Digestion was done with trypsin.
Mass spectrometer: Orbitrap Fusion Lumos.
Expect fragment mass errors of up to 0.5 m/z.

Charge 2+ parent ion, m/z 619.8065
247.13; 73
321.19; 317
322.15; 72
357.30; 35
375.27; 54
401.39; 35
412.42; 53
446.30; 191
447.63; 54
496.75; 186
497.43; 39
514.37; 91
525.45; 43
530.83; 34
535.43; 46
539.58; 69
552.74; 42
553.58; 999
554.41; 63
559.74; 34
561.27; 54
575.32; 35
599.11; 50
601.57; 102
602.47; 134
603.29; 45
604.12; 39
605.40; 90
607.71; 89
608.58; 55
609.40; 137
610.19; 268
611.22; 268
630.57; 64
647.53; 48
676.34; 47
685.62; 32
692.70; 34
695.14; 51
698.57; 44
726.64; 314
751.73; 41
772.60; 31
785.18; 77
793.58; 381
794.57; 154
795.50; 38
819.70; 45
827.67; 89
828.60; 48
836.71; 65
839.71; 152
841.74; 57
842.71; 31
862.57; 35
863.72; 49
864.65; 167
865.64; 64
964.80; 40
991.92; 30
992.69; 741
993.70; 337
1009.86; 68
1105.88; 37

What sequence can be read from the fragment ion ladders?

In neutral form, the 2+ precursor at m/z 619.8065 has a mass of 1237.598 Da.

y ions, from the C-terminus, starting at water plus a proton (19.018):
y ion 375.27: +356.25 = a gap, left open
y ion 446.30: +71.03 = A
y ion 609.40: +163.10 = Y
y ion 827.67: +218.27 = tentatively A + F, or A + M(+15.99), or C + D, or M + S, order unknown
MH+ exceeds the last y ion by 410.94, corresponding to a gap, left open

b ladder from the N-terminus, baseline proton = 1.007:
b ion 412.42: +411.41 = a gap, left open
b ion 630.57: +218.15 = tentatively A + F, or A + M(+15.99), or C + D, or M + S, order unknown
b ion 793.58: +163.01 = Y
b ion 864.65: +71.07 = A
b ion 992.69: +128.04 = K/Q
b ion 1105.88: +113.19 = L/I
Delta (MH+ - H2O - last b): 114.72 = D

Together the steps give <gap 411.41><gap 218.15>YA(K/Q)LD, with each open stretch written as its mass. Read L as L or I.

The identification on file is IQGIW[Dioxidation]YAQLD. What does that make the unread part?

411.41 = IQGI (calculated 411.248)
218.15 = W[Dioxidation] (calculated 218.069)
Calculated mass 1237.598 Da; observed 1237.598 Da.

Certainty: highly likely
Matched peaks: y3-18 357.30; y3 375.27; b4 412.42; y4 446.30; a5 602.47; y5 609.40; b5 630.57; b6 793.58; b6 isotope 794.57; y6 827.67; y6 isotope 828.60; b7 864.65; b7 isotope 865.64; b8 992.69; b8 isotope 993.70; b9 1105.88